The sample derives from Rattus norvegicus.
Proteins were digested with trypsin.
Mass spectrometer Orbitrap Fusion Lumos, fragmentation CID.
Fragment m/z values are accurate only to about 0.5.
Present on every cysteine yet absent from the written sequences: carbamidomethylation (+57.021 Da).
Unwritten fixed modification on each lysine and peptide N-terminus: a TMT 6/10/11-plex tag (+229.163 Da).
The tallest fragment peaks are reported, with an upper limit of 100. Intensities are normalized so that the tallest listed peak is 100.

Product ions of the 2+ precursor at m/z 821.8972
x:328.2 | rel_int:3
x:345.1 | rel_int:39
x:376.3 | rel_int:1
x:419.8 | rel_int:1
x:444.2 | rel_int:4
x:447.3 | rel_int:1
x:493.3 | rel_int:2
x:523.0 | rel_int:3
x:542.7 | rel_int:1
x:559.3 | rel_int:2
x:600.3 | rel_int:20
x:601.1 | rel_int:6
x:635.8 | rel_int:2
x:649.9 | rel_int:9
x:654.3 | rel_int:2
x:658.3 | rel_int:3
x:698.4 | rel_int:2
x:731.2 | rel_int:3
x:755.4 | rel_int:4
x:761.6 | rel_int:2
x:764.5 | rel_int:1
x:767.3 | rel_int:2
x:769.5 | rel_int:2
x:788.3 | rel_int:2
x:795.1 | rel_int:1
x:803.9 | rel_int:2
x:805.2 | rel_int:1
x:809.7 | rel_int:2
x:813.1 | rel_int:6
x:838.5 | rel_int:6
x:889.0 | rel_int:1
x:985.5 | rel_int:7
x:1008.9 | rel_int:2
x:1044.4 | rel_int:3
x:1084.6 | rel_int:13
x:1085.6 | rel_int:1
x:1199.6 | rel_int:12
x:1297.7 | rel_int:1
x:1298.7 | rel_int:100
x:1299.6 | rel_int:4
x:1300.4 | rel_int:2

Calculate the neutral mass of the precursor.
It is 1641.780 Da, since (m/z − 1.00728) × 2 gives that value.

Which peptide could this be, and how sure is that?
- DHGDLAFVDVPND	very high, 99%

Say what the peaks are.
345.1	y3
444.2	y4
559.3	y5
658.3	y6
654.3	b4
838.5	b6
985.5	b7
493.3	b7²⁺
1084.6	b8
1199.6	b9
600.3	b9²⁺
755.4	b12²⁺
328.2	y3-NH3
649.9	y12²⁺ or b10²⁺
1298.7	y12 or b10
813.1	parent-H2O²⁺
1085.6	b8 isotope